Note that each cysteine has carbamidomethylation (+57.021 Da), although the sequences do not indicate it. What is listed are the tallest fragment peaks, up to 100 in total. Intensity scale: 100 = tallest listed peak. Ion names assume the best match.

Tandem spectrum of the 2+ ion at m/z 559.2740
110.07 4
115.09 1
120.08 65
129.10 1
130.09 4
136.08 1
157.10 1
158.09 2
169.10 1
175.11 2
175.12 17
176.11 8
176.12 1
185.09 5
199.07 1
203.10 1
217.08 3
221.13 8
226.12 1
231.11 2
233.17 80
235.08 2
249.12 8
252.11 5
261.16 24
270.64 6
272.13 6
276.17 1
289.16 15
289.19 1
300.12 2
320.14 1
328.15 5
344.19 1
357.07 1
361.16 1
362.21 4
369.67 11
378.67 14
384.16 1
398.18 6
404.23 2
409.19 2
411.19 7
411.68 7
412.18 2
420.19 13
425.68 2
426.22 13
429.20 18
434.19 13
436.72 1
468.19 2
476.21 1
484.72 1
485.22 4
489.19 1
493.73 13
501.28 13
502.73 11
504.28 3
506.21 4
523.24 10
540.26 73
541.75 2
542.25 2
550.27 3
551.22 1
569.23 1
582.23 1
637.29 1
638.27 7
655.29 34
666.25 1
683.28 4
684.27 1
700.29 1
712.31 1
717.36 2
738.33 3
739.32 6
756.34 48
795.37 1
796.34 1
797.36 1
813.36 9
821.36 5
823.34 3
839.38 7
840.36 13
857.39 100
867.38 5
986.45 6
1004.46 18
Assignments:
- y_7, 857.39
- a_2, 233.17
- y_4, 540.26
- F immonium, 120.08
- y_6, 756.34
- y_5, 655.29
- b_2, 261.16
- y_8, 1004.46
- y_7^2, 429.20
- y_1, 175.12
- y_2, 289.16
- y_6^2, 378.67
- y_3, 426.22
- y_8-H2O^2, 493.73
- y_7-NH3, 840.36
- y_7-H2O^2, 420.19
- y_8^2, 502.73
- y_6-H2O^2, 369.67
- y_4-NH3, 523.24
- internal FT, 249.12
- internal FT-CO, 221.13
- y_7-H2O, 839.38
- y_5-NH3, 638.27
- y_4^2, 270.64
- y_8-H2O, 986.45
- y_6-NH3, 739.32
- y_2-NH3, 272.13
- y_5^2, 328.15
- internal TT-H2O, 185.09
- internal NH, 252.11
- H immonium, 110.07
- b_3, 362.21
- y_6-H2O, 738.33
- parent-H2O^2, 550.27
- internal TD, 217.08
- internal TT-CO, 175.11
- y_3-NH3, 409.19
- internal FT-H2O, 231.11
- internal TDNH, 468.19
- y_1-NH3, 158.09
- internal TT, 203.10
- internal TD-H2O, 199.07
- y_5-H2O, 637.29
- y_1 isotope, 176.12
Putative peptide: IFTTDNHNR (prob. 99%)
Mods: none; Elemental formula: C47H72N16O16; Explained intensity: 83%; Bond coverage: 8 of 8; Source protein: C3a anaphylatoxin chemotactic receptor (C3AR1, Q16581); Residues: 163-171; Organism: Homo sapiens; Precursor neutral mass: 1116.533 Da; Residues the ladder does not order: none

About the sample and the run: Sample species: Homo sapiens. Spectra were acquired by HCD fragmentation.